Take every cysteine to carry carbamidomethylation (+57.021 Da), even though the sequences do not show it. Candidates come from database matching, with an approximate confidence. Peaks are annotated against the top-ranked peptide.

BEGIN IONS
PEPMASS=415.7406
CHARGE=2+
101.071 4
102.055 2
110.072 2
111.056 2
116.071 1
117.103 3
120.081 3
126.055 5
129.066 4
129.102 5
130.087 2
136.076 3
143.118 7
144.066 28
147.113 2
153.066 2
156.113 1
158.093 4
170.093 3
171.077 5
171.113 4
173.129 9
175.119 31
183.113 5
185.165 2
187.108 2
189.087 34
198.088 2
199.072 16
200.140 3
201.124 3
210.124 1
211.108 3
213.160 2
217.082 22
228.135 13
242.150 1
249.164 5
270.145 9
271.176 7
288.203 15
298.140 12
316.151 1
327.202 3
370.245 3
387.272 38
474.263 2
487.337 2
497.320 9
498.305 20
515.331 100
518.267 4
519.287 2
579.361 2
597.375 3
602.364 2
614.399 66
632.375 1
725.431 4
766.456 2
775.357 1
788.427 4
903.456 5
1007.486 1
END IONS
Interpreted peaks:
* 175.12 = y1 +R
* 288.20 = y2 +L
* 387.27 = y3 +V
* 515.33 = y4 +Q
* 614.40 = y5 +V
* 217.08 = b2 +DT
* 316.15 = b3 +V
* 158.09 = y1-NH3
* 271.18 = y2-NH3
* 370.25 = y3-NH3
* 497.32 = y4-H2O
* 498.31 = y4-NH3
* 597.38 = y5-NH3
* 199.07 = b2-H2O
* 298.14 = b3-H2O
* 189.09 = a2
* 173.13 = internal TV-CO
* 183.11 = internal TV-H2O
* 185.17 = internal VL-CO
* 200.14 = internal VQ-CO
* 201.12 = internal TV
* 213.16 = internal VL
* 228.14 = internal VQ
* 327.20 = internal VQV
* 101.07 = Imm-Q
Candidate sequences:
1) DTVQVLR: near certain, 99%
PTMs: none | Formula: C35H63N11O12 | Intensity explained: 75% | Protein match: Kinesin-like protein (Tb10.61.1750, Q388B7) | Protein positions: 409-415 | Taxon: Trypanosoma brucei | Observed mass: 829.467 Da

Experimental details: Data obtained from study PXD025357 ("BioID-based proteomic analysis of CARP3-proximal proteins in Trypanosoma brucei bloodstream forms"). Sample source (organism): Trypanosoma brucei. Proteins were subjected to digestion with trypsin. Instrument | Q Exactive. Where isotope peaks gave a fragment's charge, it was converted to its singly charged m/z.